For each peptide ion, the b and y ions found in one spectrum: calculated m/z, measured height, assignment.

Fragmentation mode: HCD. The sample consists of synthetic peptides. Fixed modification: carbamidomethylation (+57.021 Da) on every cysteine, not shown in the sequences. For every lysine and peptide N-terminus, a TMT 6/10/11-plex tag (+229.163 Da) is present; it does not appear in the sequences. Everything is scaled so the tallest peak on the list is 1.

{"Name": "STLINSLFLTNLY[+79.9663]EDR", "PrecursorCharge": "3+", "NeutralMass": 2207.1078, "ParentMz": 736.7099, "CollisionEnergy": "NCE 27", "mz_values": [990.393, 958.577, 889.345, 845.493, 1250.545, 1103.477, 662.218, 775.302, 644.418, 1105.646, 758.461, 531.334, 552.242, 625.776, 175.119, 445.176, 419.188], "intensity_values": [1.000, 0.670, 0.610, 0.540, 0.460, 0.450, 0.380, 0.290, 0.270, 0.240, 0.210, 0.180, 0.170, 0.140, 0.130, 0.100, 0.080], "annotation": ["y7", "b7", "y6", "b6", "y9", "y8", "y4", "y5", "b4", "b8", "b5", "b3", "y8^2+", "y9^2+", "y1", "y6^2+", "y3"]}

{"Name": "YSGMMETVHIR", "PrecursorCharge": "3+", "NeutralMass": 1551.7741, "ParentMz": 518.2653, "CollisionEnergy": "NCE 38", "mz_values": [537.287, 668.328, 425.262, 625.378, 754.421, 175.119, 524.330, 799.368, 288.203, 213.135, 480.266, 885.461, 393.234, 928.411, 262.669, 313.193, 1029.458], "intensity_values": [1.000, 0.970, 0.550, 0.540, 0.370, 0.310, 0.300, 0.260, 0.220, 0.170, 0.160, 0.150, 0.120, 0.110, 0.050, 0.040, 0.040], "annotation": ["b3", "b4", "y3", "y5", "y6", "y1", "y4", "b5", "y2", "y3^2+", "b2", "y7", "b1", "b6", "y4^2+", "y5^2+", "b7"]}

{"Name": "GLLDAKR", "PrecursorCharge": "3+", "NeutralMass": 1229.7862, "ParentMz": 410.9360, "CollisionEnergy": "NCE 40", "mz_values": [175.119, 302.211, 400.276, 628.387, 287.192, 513.360, 699.424, 359.724, 472.808, 718.441, 266.692, 416.266, 603.414, 831.525], "intensity_values": [1.000, 0.700, 0.640, 0.640, 0.380, 0.230, 0.070, 0.040, 0.030, 0.030, 0.020, 0.020, 0.020, 0.020], "annotation": ["y1", "y3^2+", "b2", "b4", "b1", "b3", "b5", "y4^2+", "y6^2+", "y4", "y2^2+", "y5^2+", "y3", "y5"]}

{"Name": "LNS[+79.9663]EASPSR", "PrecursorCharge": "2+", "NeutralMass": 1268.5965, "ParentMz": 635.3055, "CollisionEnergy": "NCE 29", "mz_values": [359.204, 646.315, 517.273, 446.236, 175.119, 343.254, 824.375, 457.297, 911.407, 753.338, 262.151], "intensity_values": [1.000, 0.950, 0.700, 0.670, 0.520, 0.410, 0.340, 0.210, 0.200, 0.110, 0.070], "annotation": ["y3", "y6", "y5", "y4", "y1", "b1", "b5", "b2", "b6", "b4", "y2"]}

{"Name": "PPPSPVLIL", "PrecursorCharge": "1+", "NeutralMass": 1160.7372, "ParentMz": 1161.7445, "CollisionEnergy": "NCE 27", "mz_values": [1030.650, 608.361, 917.566, 804.482, 835.529, 327.223, 424.276, 554.391, 738.476, 705.413], "intensity_values": [1.000, 0.630, 0.580, 0.510, 0.340, 0.080, 0.060, 0.040, 0.020, 0.010], "annotation": ["b8", "b4", "b7", "b6", "y8", "b1", "b2", "y5", "y7", "b5"]}

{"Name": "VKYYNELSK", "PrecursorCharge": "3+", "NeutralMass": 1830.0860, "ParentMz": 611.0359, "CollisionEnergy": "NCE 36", "mz_values": [628.358, 463.308, 563.837, 576.392, 506.815, 751.935, 819.477, 425.284, 684.900, 376.276, 329.239, 343.752, 705.434, 982.541, 728.416, 1145.604, 1255.709, 1126.666, 849.560, 686.497, 1368.793, 1012.623, 1455.825, 1502.862], "intensity_values": [1.000, 0.760, 0.510, 0.480, 0.470, 0.400, 0.400, 0.390, 0.320, 0.300, 0.250, 0.250, 0.250, 0.210, 0.190, 0.160, 0.100, 0.080, 0.070, 0.060, 0.060, 0.040, 0.030, 0.030], "annotation": ["b6^2+", "y2", "b5^2+", "y3", "b4^2+", "y8^2+", "y5", "b3^2+", "b7^2+", "y1", "b1", "b2^2+", "y4", "y6", "b8^2+", "y7", "b6", "b5", "b3", "b2", "b7", "b4", "b8", "y8"]}

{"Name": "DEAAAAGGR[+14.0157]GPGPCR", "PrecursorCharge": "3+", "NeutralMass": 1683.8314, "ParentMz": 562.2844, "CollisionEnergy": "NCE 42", "mz_values": [616.314, 175.119, 687.351, 545.277, 643.298, 474.240, 586.277, 345.197, 758.388, 670.828, 489.224, 606.307, 627.325, 293.642, 815.410, 872.431, 521.778, 1069.532, 499.751, 535.270], "intensity_values": [1.000, 0.560, 0.550, 0.510, 0.370, 0.320, 0.300, 0.280, 0.270, 0.250, 0.200, 0.170, 0.150, 0.120, 0.120, 0.090, 0.070, 0.070, 0.060, 0.050], "annotation": ["b4", "y1", "b5", "b3", "y6", "b2", "y5", "b1", "b6", "y14^2+", "y4", "y13^2+", "b12^2+", "y5^2+", "b7", "b8", "b9^2+", "y11", "y10^2+", "y11^2+"]}

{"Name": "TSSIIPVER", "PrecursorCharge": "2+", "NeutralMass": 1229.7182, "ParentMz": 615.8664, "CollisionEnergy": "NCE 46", "mz_values": [505.282, 175.119, 618.366, 500.283, 731.450, 418.250, 331.218, 304.162, 613.367, 900.515, 813.483, 403.230, 726.451], "intensity_values": [1.000, 0.910, 0.720, 0.350, 0.250, 0.200, 0.140, 0.080, 0.070, 0.060, 0.040, 0.030, 0.030], "annotation": ["b3", "y1", "b4", "y4", "b5", "b2", "b1", "y2", "y5", "y8", "y7", "y3", "y6"]}

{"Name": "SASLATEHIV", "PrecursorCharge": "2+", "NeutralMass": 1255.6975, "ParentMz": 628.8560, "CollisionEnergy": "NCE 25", "mz_values": [513.775, 570.317, 889.483, 368.229, 598.320, 231.170, 659.393, 760.440, 1026.542, 497.272, 588.355], "intensity_values": [1.000, 0.860, 0.170, 0.070, 0.030, 0.020, 0.020, 0.020, 0.020, 0.010, 0.010], "annotation": ["b8^2+", "b9^2+", "b7", "y3", "y5", "y2", "b5", "b6", "b8", "y4", "b4"]}

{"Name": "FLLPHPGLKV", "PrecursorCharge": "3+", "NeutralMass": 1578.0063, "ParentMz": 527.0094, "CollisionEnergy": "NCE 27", "mz_values": [371.755, 742.502, 419.263, 837.518, 603.407, 645.450, 475.344, 552.842, 700.460, 467.789, 490.323, 588.428, 488.811, 879.561], "intensity_values": [1.000, 0.560, 0.460, 0.450, 0.410, 0.100, 0.080, 0.060, 0.060, 0.050, 0.050, 0.050, 0.040, 0.030], "annotation": ["y5^2+", "y5", "b5^2+", "b5", "b3", "y4", "y2", "b8^2+", "b4", "b6^2+", "b2", "y3", "y7^2+", "y6"]}

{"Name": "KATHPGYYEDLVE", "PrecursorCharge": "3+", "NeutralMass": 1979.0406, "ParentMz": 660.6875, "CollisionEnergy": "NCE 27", "mz_values": [810.925, 867.467, 247.129, 448.790, 148.060, 607.358, 688.890, 753.411, 917.001, 525.827, 896.572], "intensity_values": [1.000, 0.610, 0.293, 0.293, 0.220, 0.098, 0.073, 0.073, 0.073, 0.049, 0.049], "annotation": ["b10^2+", "b11^2+", "y2", "b4^2+", "y1", "b7^2+", "b8^2+", "b9^2+", "b12^2+", "b6^2+", "b4"]}

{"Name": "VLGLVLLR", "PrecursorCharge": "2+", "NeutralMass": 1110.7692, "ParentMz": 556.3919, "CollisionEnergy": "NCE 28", "mz_values": [175.119, 329.239, 824.581, 783.545, 711.497, 937.665, 670.461, 442.323, 612.428, 499.344, 613.440, 288.203, 500.355], "intensity_values": [1.000, 0.700, 0.570, 0.560, 0.510, 0.390, 0.270, 0.220, 0.220, 0.080, 0.070, 0.050, 0.050], "annotation": ["y1", "b1", "b6", "y7", "b5", "b7", "y6", "b2", "b4", "b3", "y5", "y2", "y4"]}

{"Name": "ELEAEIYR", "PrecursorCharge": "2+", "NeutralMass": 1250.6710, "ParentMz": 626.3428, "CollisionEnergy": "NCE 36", "mz_values": [801.419, 175.119, 914.503, 601.339, 359.213, 893.473, 451.266, 672.377, 651.346, 780.389, 1077.567, 472.297, 338.182], "intensity_values": [1.000, 0.520, 0.420, 0.310, 0.290, 0.290, 0.280, 0.280, 0.240, 0.150, 0.150, 0.130, 0.040], "annotation": ["b5", "y1", "b6", "b3", "b1", "y7", "y3", "b4", "y5", "y6", "b7", "b2", "y2"]}

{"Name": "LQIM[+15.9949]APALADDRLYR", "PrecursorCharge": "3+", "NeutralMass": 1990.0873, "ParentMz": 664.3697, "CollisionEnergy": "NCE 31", "mz_values": [361.701, 304.187, 175.119, 471.313, 584.397, 343.254, 595.320, 802.469, 630.838, 731.432, 451.266, 824.927, 908.995, 607.367, 338.182, 419.214, 454.733, 511.275, 704.356, 722.394, 1269.707, 760.898, 770.921, 837.421, 908.458, 1189.632, 1384.734], "intensity_values": [1.000, 0.650, 0.260, 0.200, 0.190, 0.180, 0.170, 0.100, 0.080, 0.070, 0.060, 0.050, 0.050, 0.040, 0.030, 0.030, 0.030, 0.030, 0.030, 0.030, 0.030, 0.020, 0.020, 0.020, 0.020, 0.010, 0.010], "annotation": ["y5^2+", "y4^2+", "y1", "b2", "b3", "b1", "y10^2+", "b5", "y11^2+", "b4", "y3", "y14^2+", "b14^2+", "y4", "y2", "y6^2+", "y7^2+", "y8^2+", "y12^2+", "y5", "b10", "y13^2+", "b12^2+", "y6", "y7", "y10", "b11"]}